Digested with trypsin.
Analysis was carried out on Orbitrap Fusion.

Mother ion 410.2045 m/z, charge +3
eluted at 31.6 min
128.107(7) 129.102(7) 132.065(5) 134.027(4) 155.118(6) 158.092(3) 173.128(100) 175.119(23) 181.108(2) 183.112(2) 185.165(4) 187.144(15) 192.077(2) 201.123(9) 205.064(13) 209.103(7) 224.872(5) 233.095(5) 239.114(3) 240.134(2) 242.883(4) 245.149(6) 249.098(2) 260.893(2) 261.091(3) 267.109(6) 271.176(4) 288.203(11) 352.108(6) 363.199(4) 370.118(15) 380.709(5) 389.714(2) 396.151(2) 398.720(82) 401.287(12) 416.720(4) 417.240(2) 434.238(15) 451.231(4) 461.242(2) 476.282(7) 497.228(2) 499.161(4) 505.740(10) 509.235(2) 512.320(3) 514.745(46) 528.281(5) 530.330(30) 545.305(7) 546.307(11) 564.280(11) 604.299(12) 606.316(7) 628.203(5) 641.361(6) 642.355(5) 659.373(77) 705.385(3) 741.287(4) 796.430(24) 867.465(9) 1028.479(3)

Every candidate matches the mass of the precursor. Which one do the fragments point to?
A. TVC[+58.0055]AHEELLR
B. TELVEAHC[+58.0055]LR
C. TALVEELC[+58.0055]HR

Candidate A, TVC[+58.0055]AHEELLR. How many b and y ions does each candidate match? 13 for A, 3 for B and 2 for C.

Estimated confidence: 99%
Peak assignments:
173.128 a2
398.720 y6++
659.373 y5
514.745 y8++
530.330 y4
796.430 y6
175.119 y1
370.118 int(C[+58.0055]AH)
434.238 y7++
401.287 y3
564.280 y9++
288.203 y2
505.740 y8-H2O++
867.465 y7
201.123 b2
209.103 int(AH)
267.109 int(HE)
641.361 y5-H2O
233.095 int(VC[+58.0055]-CO)
499.161 int(C[+58.0055]AHE)
271.176 y2-NH3
158.092 y1-NH3
239.114 int(HE-CO)
1028.479 y8
261.091 int(VC[+58.0055])
512.320 y4-H2O
509.235 int(HEEL)
249.098 int(HE-H2O)
389.714 y6-H2O++
181.108 int(AH-CO)
396.151 int(HEE)
183.112 b2-H2O